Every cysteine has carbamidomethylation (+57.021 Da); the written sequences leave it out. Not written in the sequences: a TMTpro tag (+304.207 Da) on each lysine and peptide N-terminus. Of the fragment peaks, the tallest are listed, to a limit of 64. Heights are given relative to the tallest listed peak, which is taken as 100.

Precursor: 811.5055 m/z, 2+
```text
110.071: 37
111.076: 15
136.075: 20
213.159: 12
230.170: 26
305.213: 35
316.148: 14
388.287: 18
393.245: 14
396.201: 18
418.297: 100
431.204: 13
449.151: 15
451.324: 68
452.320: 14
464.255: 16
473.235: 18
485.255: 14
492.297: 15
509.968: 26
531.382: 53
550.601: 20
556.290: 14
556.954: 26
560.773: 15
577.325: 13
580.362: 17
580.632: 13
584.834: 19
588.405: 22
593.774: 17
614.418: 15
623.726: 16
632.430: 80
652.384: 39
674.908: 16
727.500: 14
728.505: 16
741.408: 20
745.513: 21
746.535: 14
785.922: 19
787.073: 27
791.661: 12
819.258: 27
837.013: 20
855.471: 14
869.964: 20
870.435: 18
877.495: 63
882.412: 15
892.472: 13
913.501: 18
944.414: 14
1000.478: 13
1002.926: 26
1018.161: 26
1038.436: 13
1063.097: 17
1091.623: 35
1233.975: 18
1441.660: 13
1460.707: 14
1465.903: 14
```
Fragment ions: 451.32 is y(1) +K, 580.36 is y(2) +E, 877.50 is y(5) +PEA, 1091.62 is y(7) +TI, 418.30 is b(1) +L, 531.38 is b(2) +L, 632.43 is b(3) +T, 745.51 is b(4) +I, 614.42 is b(3)-H2O, 727.50 is b(4)-H2O, 305.21 is whole tag
Possible identities:
- LLTIPEAEK (99%)
Modified residues: only the fixed ones
Elemental formula: C62[13C]14H130N12[15N]4O21
Precursor error: +1.0 ppm
Backbone bonds with an ion: 6 of 8
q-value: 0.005
From protein: Cullin-associated NEDD8-dissociated protein 1 (CAND1, Q86VP6)
Position in protein: 1183-1191
Neutral mass: 1620.996 Da
Peptide ends: one end was not made by the enzyme

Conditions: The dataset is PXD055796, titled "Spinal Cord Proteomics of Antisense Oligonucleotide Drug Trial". Species sampled: Homo sapiens. The peptides come from proteins digested with trypsin. Instrument: Orbitrap Astral; fragmentation: HCD.